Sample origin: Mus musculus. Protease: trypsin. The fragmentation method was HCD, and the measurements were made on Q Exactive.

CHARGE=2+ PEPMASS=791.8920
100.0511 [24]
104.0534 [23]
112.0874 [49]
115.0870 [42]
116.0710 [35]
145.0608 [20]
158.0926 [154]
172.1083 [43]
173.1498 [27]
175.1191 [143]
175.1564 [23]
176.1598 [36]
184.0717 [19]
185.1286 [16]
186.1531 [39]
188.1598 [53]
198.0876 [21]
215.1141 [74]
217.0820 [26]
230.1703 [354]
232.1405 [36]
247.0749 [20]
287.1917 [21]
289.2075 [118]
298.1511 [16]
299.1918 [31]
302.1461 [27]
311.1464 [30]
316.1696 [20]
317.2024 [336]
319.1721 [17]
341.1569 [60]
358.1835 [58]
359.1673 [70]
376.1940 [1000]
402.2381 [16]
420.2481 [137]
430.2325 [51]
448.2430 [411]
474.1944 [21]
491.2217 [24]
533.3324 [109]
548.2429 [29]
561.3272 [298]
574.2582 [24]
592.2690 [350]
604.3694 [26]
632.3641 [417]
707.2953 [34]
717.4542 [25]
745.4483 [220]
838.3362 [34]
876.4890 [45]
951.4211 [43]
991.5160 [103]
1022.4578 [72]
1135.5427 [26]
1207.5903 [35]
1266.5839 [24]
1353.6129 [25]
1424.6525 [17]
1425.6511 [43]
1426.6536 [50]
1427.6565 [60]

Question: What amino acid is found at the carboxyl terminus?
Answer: R, that is, arginine.

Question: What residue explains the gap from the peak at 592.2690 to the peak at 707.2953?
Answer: The interval measures 115.0263 and matches aspartate (D), residue mass 115.0269.

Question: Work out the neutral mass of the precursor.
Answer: Computed: 1581.769 Da. Method: (m/z − 1.00728) × 2.

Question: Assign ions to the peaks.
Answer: 175.12 [y1 +R] | 232.14 [y2 +G] | 319.17 [y3 +S] | 376.19 [y4 +G] | 491.22 [y5 +D] | 592.27 [y6 +T] | 707.30 [y7 +D] | 838.34 [y8 +M] | 951.42 [y9 +L] | 1022.46 [y10 +A] | 1135.54 [y11 +I] | 1266.58 [y12 +M] | 317.20 [b1 +[TMT6plex]-S] | 448.24 [b2 +M] | 561.33 [b3 +I] | 632.36 [b4 +A] | 745.45 [b5 +L] | 876.49 [b6 +M] | 991.52 [b7 +D] | 1207.59 [b9 +TD] | 158.09 [y1-NH3] | 215.11 [y2-NH3] | 302.15 [y3-NH3] | 358.18 [y4-H2O] | 359.17 [y4-NH3] | 474.19 [y5-NH3] | 574.26 [y6-H2O] | 430.23 [b2-H2O] | 289.21 [a1] | 420.25 [a2] | 533.33 [a3] | 604.37 [a4] | 717.45 [a5] | 145.06 [internal GS] | 185.13 [internal IA] | 217.08 [internal DT] | 247.07 [internal MD] | 316.17 [internal MIA] | 104.05 [Imm-M] | 112.09 [Imm-R-NH3] | 230.17 [tag ion]

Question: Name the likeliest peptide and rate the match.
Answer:
1. [TMT6plex]-SMIALMDTDGSGR | secure, 99%

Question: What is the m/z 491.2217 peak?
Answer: The signal at m/z 491.2217 is annotated y5: the last 5 residues (DGSGR), charge 1+.